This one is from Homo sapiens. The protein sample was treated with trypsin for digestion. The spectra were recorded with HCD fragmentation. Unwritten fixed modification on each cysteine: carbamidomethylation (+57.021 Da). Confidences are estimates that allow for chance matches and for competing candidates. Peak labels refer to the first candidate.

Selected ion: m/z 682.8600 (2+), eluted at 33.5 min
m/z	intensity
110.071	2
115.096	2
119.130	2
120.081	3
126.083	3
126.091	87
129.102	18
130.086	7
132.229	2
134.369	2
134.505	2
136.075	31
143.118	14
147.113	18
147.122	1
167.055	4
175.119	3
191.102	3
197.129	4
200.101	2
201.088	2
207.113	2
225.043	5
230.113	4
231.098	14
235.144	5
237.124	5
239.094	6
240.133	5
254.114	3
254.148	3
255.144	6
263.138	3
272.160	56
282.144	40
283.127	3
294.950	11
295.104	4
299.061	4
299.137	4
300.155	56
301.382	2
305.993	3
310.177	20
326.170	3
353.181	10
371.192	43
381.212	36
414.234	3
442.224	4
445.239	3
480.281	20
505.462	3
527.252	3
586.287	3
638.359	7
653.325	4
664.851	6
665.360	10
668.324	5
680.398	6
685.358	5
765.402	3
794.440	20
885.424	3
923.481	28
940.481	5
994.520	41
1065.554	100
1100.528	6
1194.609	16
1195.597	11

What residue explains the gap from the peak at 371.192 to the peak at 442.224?
The residue mass of alanine (A) is 71.037, which matches the gap of 71.032.

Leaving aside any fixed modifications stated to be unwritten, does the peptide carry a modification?
Yes, specifically acetylation on the N-terminus.

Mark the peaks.
147.113: y1, 310.177: y2, 381.212: y3, 480.281: y4, 680.398: y6, 794.440: y7, 923.481: y8, 994.520: y9, 1065.554: y10, 1194.609: y11, 300.155: b2, 371.192: b3, 442.224: b4, 885.424: b8, 129.102: y1-H2O, 130.086: y1-NH3, 282.144: b2-H2O, 283.127: b2-NH3, 353.181: b3-H2O, 143.118: a1, 272.160: a2, 414.234: a4, 201.088: internal-EA, 136.075: imm Y

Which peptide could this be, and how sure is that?
[Acetyl]-KEAAENSLVAYK - good

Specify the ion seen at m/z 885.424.
The peak at m/z 885.424 comes from b8, that is, the first 8 residues (KEAAENSL), charge 1+.

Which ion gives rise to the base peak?
Peak m/z 1065.554 -> y10: the last 10 residues (AAENSLVAYK), charge 1+.

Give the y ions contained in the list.
y1, y2, y3, y4, y6, y7, y8, y9, y10 and y11.